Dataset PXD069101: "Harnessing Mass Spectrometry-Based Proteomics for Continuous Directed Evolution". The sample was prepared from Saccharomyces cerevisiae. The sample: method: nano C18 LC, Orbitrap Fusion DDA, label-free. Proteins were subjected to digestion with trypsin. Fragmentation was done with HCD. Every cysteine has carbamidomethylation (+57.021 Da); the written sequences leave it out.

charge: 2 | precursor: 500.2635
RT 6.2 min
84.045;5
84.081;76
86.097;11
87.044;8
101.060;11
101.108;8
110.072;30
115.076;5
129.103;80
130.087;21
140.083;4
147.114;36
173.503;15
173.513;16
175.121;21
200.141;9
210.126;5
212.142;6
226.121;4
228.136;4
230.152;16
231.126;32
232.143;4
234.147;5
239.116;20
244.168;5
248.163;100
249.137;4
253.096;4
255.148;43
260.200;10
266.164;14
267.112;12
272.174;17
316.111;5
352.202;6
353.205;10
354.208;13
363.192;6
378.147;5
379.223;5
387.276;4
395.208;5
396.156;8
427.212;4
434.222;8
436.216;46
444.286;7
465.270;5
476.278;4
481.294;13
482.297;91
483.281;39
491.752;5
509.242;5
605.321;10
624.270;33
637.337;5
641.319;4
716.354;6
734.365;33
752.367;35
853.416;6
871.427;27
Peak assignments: y2 248.16, y1-H2O 129.10, immonium K-NH3 84.08, y7 2+ 436.22, y1 147.11, b6 752.37, y6 734.37, immonium H 110.07, y7 871.43, y1-NH3 130.09, y2-H2O 230.15, b2 266.16, immonium L/I 86.10, y5 605.32, a1 101.11, internal-HEE 396.16, y6-H2O 716.35, y3 363.19, b7 853.42, internal-HEE-H2O 378.15, internal-HEEI 509.24, b3 395.21, precursor-NH3 2+ 491.75, immonium E-H2O 84.05, b5 637.34, y4 476.28, b2-NH3 249.14, b7 2+ 427.21
Top hit: KHEEIDTK, 0.99
Precursor mass error: +9.2 ppm | Share of listed intensity explained: 55% | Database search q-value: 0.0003 | Specificity: one end was not made by the enzyme | Residues the ladder does not order: none